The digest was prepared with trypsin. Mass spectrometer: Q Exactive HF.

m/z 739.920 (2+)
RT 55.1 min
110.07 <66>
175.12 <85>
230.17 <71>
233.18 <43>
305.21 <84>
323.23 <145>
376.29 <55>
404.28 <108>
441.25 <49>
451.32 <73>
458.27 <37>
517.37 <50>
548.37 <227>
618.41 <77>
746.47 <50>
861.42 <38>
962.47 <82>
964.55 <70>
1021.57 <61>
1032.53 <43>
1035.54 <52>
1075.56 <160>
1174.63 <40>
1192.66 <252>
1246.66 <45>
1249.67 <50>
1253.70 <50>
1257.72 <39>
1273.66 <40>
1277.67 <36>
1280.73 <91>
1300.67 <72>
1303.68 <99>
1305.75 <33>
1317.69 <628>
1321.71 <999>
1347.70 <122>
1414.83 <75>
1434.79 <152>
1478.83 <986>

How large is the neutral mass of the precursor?
1477.825 Da, calculated as (m/z − 1.00728) × 2.

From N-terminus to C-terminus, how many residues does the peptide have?
It has 11 residues.

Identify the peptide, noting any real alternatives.
  (+304.21)-VLTQMGSPSVR - 0.99

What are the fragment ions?
175.12: y1+
305.21: intact tag
376.29: a1+
404.28: b1+
441.25: y4-NH3+
458.27: y4+
517.37: b2+
618.41: b3+
746.47: b4+
861.42: y8+
962.47: y9+
1021.57: b7+
1075.56: y10+
1478.83: prec+

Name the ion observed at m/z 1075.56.
The identity of the m/z 1075.56 peak is y10+: the last 10 residues (LTQMGSPSVR), charge 1+.